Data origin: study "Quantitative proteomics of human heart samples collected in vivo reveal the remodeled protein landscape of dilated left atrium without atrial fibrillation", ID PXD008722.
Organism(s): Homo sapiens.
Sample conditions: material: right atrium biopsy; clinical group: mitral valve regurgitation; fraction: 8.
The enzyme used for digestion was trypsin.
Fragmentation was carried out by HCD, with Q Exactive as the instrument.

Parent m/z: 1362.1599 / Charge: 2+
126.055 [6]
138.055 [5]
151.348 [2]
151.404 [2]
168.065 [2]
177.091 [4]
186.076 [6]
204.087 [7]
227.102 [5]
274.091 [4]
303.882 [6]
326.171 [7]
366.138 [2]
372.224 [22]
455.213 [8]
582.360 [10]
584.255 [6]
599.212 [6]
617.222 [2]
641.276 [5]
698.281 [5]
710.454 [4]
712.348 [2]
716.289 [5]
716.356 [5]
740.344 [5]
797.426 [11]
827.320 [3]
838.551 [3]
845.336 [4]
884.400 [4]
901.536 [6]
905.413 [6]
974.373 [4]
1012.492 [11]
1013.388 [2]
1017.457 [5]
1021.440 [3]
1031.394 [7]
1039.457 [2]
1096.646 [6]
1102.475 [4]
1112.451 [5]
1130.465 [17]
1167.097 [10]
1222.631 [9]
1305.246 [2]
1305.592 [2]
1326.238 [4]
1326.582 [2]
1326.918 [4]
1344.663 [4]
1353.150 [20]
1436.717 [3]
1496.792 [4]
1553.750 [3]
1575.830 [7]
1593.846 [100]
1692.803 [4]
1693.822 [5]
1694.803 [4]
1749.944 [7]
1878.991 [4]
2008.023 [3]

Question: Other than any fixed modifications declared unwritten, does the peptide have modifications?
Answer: Yes, specifically carbamidomethylation on C2.

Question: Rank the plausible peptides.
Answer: EC[Carbamidomethyl]TPEVEEGVPPTSDEEKKPIPGAK
Est. probability: 99%

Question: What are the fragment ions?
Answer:
227.102	internal PE
326.171	internal PEV
372.224	y4
455.213	internal PEVE
582.360	y6
584.255	internal PEVEE
599.212	b5-18
617.222	b5
641.276	internal PEVEEG
698.281	b6-18
710.454	y7
716.289	b6
797.426	y15^2
827.320	b7-18
838.551	y8
845.336	b7
974.373	b8
1013.388	b9-18
1031.394	b9
1102.475	a10
1112.451	b10-18
1130.465	b10
1167.097	y22^2
1353.150	prec-18^2
1496.792	y14
1575.830	y15-18
1593.846	y15
1749.944	y17
1878.991	y18
2008.023	y19

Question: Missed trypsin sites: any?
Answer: 1: after K18.

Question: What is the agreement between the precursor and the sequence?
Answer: Using the theoretical m/z of 1362.1576, one obtains an error of +1.7 ppm.

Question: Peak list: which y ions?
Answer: y4, y6, y7, y8, y14, y15, y17, y18, y19 and y22.